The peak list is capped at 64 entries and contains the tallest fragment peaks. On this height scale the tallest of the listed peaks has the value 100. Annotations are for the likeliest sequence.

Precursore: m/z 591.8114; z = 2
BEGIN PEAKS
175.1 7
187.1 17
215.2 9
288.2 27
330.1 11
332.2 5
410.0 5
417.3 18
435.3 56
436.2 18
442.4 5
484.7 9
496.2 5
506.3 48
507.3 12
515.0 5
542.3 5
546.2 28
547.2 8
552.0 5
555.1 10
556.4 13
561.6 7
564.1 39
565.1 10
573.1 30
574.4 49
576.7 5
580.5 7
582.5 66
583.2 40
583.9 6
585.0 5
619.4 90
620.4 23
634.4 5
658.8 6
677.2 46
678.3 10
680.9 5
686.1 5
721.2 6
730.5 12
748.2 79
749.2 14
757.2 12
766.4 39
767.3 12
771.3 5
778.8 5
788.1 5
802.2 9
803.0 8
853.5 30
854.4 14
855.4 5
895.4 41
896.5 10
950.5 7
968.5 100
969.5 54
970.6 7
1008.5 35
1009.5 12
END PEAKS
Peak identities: 175.1 = y1, 288.2 = y2, 435.3 = y3, 506.3 = y4, 619.4 = y5, 766.4 = y6, 853.5 = y7, 968.5 = y8, 484.7 = y8++, 215.2 = b2, 330.1 = b3, 564.1 = b5, 677.2 = b6, 748.2 = b7, 895.4 = b8, 1008.5 = b9, 950.5 = y8-H2O, 546.2 = b5-H2O, 187.1 = a2, 417.3 = y3-H2O or b4, 582.5 = prec-H2O++, 436.2 = y3 13C, 507.3 = y4 13C, 565.1 = b5 13C, 620.4 = y5 13C, 678.3 = b6 13C, 749.2 = b7 13C, 767.3 = y6 13C, 854.4 = y7 13C, 896.5 = b8 13C, 969.5 = y8 13C, 1009.5 = b9 13C
Peptide candidates:
1. DVDSFLAFIR [99%]
Elemental formula: C55H83N13O16 | Monoisotopic mass: 1181.6081 Da | Explained intensity: 76% | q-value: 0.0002 | Protein: Adenosine 5'-phosphosulfate reductase (KP509_32G028100, Q6PMM2) | Taxon: Ceratopteris richardii | Order not fixed by the main ion series: D1-V2

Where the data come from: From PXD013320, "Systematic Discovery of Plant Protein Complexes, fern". Organism: Ceratopteris richardii. Experimental condition: run type: fraction series; material: frond extract; extract: native extract, size exclusion chromatography. The digestion used trypsin. Run on Orbitrap Fusion. Fragment masses are of low resolution, good to about 0.5 m/z.